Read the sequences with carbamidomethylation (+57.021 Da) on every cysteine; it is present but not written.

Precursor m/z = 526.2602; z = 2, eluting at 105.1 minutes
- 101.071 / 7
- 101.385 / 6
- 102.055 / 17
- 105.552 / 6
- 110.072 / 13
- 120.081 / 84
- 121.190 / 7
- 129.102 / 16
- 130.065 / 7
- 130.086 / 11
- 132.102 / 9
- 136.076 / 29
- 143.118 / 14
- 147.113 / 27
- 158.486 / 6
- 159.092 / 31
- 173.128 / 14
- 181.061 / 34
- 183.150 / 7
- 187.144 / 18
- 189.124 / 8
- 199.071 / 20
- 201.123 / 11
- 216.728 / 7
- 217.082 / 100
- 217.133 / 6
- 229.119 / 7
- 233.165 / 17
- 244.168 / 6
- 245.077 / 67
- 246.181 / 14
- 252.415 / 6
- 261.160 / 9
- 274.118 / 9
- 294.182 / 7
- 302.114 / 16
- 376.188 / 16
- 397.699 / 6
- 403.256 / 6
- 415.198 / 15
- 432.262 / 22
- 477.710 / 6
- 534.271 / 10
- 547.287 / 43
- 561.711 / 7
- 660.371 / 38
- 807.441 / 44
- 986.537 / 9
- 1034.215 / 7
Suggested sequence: DEFIDWVK, 99%
Mods: none
Formula: C50H70N10O15
Matched intensity: 68%
Bond coverage: 6 of 7
Neutral mass: 1050.506 Da
Residues the ladder does not order: D1-E2
Assignments: 102.055 = immonium E; 120.081 = immonium F; 129.102 = y(1)-H2O; 130.086 = y(1)-NH3; 147.113 = y(1); 159.092 = immonium W; 201.123 = internal ID-CO; 217.082 = a(2); 229.119 = internal ID; 233.165 = internal FI-CO; 245.077 = b(2); 246.181 = y(2); 261.160 = internal FI; 274.118 = internal DW-CO; 302.114 = internal DW; 376.188 = internal FID; 415.198 = internal IDW; 432.262 = y(3); 547.287 = y(4); 660.371 = y(5); 807.441 = y(6)

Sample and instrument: Protease: trypsin. Fragmentation used: HCD.